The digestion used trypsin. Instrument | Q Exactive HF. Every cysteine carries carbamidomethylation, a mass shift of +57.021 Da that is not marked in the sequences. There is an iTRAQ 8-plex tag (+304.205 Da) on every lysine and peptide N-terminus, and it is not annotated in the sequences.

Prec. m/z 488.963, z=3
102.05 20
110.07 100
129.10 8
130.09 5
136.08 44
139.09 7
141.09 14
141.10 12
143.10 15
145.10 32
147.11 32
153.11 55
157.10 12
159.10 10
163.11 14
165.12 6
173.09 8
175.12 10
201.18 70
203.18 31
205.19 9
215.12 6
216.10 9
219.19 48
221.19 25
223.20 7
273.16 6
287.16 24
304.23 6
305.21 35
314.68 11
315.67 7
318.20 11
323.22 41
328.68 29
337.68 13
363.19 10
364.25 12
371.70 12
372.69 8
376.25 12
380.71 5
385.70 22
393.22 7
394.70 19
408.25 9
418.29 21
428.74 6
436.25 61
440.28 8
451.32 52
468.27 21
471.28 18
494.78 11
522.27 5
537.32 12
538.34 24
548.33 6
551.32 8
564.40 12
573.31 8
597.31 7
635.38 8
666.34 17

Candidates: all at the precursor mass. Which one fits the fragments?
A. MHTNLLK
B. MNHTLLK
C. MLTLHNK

The answer is MHTNLLK, option A. The matched b and y ions number 7 for A, 4 for B and 3 for C.

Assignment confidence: good
Peak labels: 110.07 = imm. H; 287.16 = b2(2+); 305.21 = whole tag; 328.68 = b3-H2O(2+); 337.68 = b3(2+); 385.70 = b4-H2O(2+); 394.70 = b4(2+); 408.25 = a1; 436.25 = b1; 451.32 = y1; 564.40 = y2; 573.31 = b2